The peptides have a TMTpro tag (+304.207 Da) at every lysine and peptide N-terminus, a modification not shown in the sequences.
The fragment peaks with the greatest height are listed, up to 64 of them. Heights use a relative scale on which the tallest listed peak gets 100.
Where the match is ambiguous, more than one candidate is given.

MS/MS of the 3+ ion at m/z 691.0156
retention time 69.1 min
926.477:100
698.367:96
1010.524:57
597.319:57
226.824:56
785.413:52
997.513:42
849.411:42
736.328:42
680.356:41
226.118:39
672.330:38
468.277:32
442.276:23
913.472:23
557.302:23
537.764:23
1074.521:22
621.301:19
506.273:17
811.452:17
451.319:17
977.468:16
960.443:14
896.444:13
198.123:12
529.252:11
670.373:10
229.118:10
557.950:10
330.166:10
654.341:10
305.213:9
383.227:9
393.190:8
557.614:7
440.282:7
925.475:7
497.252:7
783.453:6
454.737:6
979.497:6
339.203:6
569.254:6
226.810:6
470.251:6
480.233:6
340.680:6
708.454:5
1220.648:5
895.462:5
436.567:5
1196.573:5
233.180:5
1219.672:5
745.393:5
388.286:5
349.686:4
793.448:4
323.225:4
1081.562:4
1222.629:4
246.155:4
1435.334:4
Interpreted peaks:
| m/z | ion |
|---|---|
| 246.155 | y2 +AR |
| 393.190 | y3 +M(+15.99) |
| 506.273 | y4 +L |
| 621.301 | y5 +D |
| 736.328 | y6 +D |
| 849.411 | y7 +I |
| 977.468 | y8 +Q |
| 1074.521 | y9 +P |
| 537.764 | y9^2 |
| 468.277 | b1 +Y |
| 597.319 | b2 +E |
| 698.367 | b3 +T |
| 811.452 | b4 +I |
| 926.477 | b5 +D |
| 997.513 | b6 +A |
| 1222.629 | b8 +PQ |
| 442.276 | y4-CH4SO |
| 557.302 | y5-CH4SO |
| 672.330 | y6-CH4SO |
| 785.413 | y7-CH4SO |
| 913.472 | y8-CH4SO |
| 960.443 | y8-NH3 |
| 480.233 | y8-H2O^2 |
| 1010.524 | y9-CH4SO |
| 529.252 | y9-NH3^2 |
| 1081.562 | y10-CH4SO |
| 680.356 | b3-H2O |
| 979.497 | b6-H2O |
| 440.282 | a1 |
| 670.373 | a3 |
| 783.453 | a4 |
| 198.123 | internal-PQ-CO |
| 226.118 | internal-PQ |
| 229.118 | internal-ID |
| 330.166 | internal-TID |
| 339.203 | internal-PQI |
| 569.254 | internal-PQIDD |
| 305.213 | tag ion |
Hits:
  YETIDAPQIDDLM(+15.99)AR (99%)
Elemental formula: C83[13C]7H144N20[15N]2O31S; Theoretical neutral mass: 2070.0264 Da; Precursor error: -0.7 ppm; Cleavages seen: 13 of 14; Measured neutral mass: 2070.025 Da; Order not shown by the fragments: A14-R15

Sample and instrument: Enzyme used for proteolysis: trypsin. The instrument in this experiment was Orbitrap Fusion Lumos.